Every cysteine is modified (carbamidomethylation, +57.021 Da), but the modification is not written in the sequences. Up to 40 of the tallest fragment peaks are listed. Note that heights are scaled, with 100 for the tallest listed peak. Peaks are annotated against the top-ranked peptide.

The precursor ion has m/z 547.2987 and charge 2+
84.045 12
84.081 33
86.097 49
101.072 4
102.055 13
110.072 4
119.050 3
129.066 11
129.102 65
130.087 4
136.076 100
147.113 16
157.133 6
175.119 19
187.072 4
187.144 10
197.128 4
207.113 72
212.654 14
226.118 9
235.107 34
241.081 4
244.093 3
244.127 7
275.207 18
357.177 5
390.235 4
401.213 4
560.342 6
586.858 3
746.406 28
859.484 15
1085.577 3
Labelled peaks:
immonium E-18	84.05
immonium K-17	84.08
immonium L/I	86.10
immonium E	102.06
y1-18	129.10
y1-17	130.09
immonium Y	136.08
y1	147.11
int. GE	187.07
a2	207.11
b2	235.11
int. GEG	244.09
int. DK	244.13
y2	275.21
int. LGEG	357.18
y3	390.24
y5	560.34
y7	746.41
y8	859.48
Peptide call: YALGEGIDKK (almost certain)
Modified residues: none; Precursor mass error: +1.2 ppm; Bond coverage: 6 of 9; Source protein: Elongation factor Ts (tsf, N0B3C0); Location: 287-296; Precursor neutral mass: 1092.583 Da; Stretches of unproven order: Y1-A2, G4-E5, G6-I7

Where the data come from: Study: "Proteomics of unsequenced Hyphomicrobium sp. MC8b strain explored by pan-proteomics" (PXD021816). Species: Hyphomicrobium sp. MC8b. The sample: strain: MC8b; material: cells; medium: mineral minimal medium; time: exponential phase; genome: PRJEB40967. Protein digestion was performed with trypsin. The data come from Q Exactive HF.